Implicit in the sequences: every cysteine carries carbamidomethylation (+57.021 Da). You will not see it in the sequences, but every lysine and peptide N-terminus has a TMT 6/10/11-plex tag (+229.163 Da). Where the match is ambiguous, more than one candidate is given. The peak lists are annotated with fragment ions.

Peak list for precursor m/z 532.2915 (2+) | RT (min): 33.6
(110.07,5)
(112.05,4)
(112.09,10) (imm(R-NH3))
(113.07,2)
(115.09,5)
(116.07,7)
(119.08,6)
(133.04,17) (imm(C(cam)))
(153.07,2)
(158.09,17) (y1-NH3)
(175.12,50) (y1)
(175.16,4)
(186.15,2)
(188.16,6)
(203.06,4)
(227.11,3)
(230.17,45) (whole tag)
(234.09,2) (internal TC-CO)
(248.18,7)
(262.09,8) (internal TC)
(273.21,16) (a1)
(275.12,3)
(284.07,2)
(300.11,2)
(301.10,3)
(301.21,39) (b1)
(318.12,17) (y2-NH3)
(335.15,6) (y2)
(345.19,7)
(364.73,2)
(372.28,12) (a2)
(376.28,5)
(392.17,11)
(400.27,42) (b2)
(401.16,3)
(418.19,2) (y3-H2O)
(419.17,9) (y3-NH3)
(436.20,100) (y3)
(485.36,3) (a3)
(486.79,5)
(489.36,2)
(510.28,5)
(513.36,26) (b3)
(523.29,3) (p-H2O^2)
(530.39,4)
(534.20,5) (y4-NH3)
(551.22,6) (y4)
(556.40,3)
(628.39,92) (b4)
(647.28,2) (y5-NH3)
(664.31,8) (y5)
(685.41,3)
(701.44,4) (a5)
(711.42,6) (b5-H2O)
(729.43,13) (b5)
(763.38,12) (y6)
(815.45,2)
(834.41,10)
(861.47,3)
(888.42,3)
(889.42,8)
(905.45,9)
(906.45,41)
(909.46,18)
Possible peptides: {"AVLDTCR": "high"}
Modified residues: only the fixed ones
Error: -1.0 ppm
Intensity explained: 73%
Order taken from the database: none

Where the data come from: The proteins had been digested by trypsin.